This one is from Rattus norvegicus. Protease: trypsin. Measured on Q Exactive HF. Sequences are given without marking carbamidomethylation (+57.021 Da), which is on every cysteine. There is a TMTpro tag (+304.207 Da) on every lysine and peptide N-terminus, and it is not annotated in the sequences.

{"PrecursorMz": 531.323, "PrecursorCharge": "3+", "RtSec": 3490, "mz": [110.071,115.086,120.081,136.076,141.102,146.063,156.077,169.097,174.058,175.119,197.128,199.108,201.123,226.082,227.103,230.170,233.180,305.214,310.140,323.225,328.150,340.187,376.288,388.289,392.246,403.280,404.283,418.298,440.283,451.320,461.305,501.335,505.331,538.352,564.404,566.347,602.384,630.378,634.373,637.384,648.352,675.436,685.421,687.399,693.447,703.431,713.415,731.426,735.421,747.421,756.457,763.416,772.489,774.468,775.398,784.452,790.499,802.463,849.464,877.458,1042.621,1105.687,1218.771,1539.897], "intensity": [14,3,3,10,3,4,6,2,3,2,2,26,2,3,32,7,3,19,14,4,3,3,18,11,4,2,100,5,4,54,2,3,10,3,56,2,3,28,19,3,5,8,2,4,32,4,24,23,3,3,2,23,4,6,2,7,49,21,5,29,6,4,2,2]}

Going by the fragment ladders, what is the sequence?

Precursor record: m/z 531.323 | charge 3+ | neutral mass 1590.947 Da.

y series, C-terminal end first, starting from the mass of water plus a proton (19.018):
y1 451.320: +432.302 = K(+304.21)
y2 564.404: +113.084 = L/I
y3 693.447: +129.043 = E
y4 790.499: +97.052 = P
Last y ion to MH+: 801.46 = a gap that this step does not resolve

In the b series, reading runs from the N-terminus and begins at a proton (1.007):
b1 404.283: +403.276 = V with the terminal +304.21
b2 501.335: +97.052 = P
b3 630.378: +129.043 = E
b4 731.426: +101.048 = T
b5 802.463: +71.037 = A

The matched sequence, VPETAPELK, has a theoretical mass of 1590.948 Da. The ladders do not distinguish L from I.

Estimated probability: 99%
Fragment assignments:
| m/z | ion |
|---|---|
| 451.320 | y1 |
| 564.404 | y2 |
| 693.447 | y3 |
| 790.499 | y4 |
| 404.283 | b1 |
| 501.335 | b2 |
| 630.378 | b3 |
| 731.426 | b4 |
| 802.463 | b5 |
| 675.436 | y3-H2O |
| 772.489 | y4-H2O |
| 713.415 | b4-H2O |
| 784.452 | b5-H2O |
| 376.288 | a1 |
| 602.384 | a3 |
| 703.431 | a4 |
| 774.468 | a5 |
| 141.102 | internal AP-CO |
| 169.097 | internal AP |
| 199.108 | internal PE-CO |
| 227.103 | internal PE |
| 310.140 | internal PET-H2O |
| 328.150 | internal PET |
| 340.187 | internal PEL |
| 305.214 | intact tag |